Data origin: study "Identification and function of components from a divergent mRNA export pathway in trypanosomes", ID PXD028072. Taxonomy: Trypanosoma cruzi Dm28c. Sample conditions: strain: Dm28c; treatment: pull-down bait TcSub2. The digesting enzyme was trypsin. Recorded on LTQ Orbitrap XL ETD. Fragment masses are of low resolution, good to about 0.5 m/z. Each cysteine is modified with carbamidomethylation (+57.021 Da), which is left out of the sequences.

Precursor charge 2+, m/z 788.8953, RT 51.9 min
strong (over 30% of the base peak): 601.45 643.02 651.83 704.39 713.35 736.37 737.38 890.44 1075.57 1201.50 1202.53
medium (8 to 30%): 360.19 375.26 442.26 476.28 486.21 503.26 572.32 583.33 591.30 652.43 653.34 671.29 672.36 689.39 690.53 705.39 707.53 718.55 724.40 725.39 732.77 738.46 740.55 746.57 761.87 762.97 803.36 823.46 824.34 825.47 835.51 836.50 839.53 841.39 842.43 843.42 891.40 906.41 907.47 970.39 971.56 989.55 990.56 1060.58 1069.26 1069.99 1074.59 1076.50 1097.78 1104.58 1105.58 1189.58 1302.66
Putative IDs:
  SPGFNPAAVPYTPMK - 90%
Mods: none; Chemical formula: C73H109N17O20S; Theoretical neutral mass: 1575.7755 Da; Mass error: +0.3 ppm; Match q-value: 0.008; Precursor neutral mass: 1575.776 Da
Peaks accounted for:
| m/z | ion |
|---|---|
| 375.26 | y3 |
| 476.28 | y4 |
| 736.37 | y6 |
| 835.51 | y7 |
| 906.41 | y8 |
| 1074.59 | y10 |
| 503.26 | b5 |
| 671.29 | b7 |
| 841.39 | b9 |
| 486.21 | b5-NH3 |
| 724.40 | b8-H2O |
| 823.46 | b9-H2O |
| 572.32 | a6 |
| 672.36 | b7 13C |
| 907.47 | y8 13C |